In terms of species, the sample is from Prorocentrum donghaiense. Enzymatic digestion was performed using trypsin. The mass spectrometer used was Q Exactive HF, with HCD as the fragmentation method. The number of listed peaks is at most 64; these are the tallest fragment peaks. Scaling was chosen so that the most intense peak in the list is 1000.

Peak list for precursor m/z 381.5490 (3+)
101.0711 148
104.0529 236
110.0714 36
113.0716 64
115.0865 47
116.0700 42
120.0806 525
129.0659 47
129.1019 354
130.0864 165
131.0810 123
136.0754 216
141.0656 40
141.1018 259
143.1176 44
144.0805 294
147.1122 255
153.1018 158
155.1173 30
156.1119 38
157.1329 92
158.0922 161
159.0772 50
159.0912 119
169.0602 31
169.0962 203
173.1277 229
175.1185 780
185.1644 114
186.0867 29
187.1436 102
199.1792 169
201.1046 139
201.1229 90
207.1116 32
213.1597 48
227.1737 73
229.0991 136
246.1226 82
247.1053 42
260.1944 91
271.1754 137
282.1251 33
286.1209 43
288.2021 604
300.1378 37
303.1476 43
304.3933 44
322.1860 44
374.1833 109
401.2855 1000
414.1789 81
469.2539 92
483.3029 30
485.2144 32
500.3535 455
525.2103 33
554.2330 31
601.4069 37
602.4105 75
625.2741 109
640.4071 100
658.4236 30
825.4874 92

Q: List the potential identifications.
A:
* APMGQGTVLLR - 99%

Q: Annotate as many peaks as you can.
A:
- 401.29: y3
- 175.12: y1
- 288.20: y2
- 500.35: y4
- 141.10: a2
- 104.05: immonium M
- 173.13: int TV-CO
- 169.10: b2
- 199.18: int LL-CO
- 158.09: y1-NH3
- 101.07: immonium Q
- 201.10: int PM-CO
- 271.18: y2-NH3
- 229.10: int PM
- 131.08: int GT-CO
- 185.16: int VL-CO
- 625.27: b7-H2O
- 640.41: y6-H2O
- 825.49: y8-H2O
- 201.12: int TV
- 414.18: int PMGQ
- 227.17: int LL
- 159.08: int GT
- 213.16: int VL
- 286.12: int PMG
- 141.07: int GT-H2O
- 601.41: y5
- 300.14: b3
- 282.13: b3-H2O
- 525.21: b6-NH3
- 485.21: b5
- 658.42: y6
- 186.09: int GQ

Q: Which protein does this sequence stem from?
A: Large ribosomal subunit protein uL15/eL18 domain-containing protein (PCOR1329_LOCUS56348, A0ABN9VDK4, Prorocentrum cordatum), residues 128 to 138.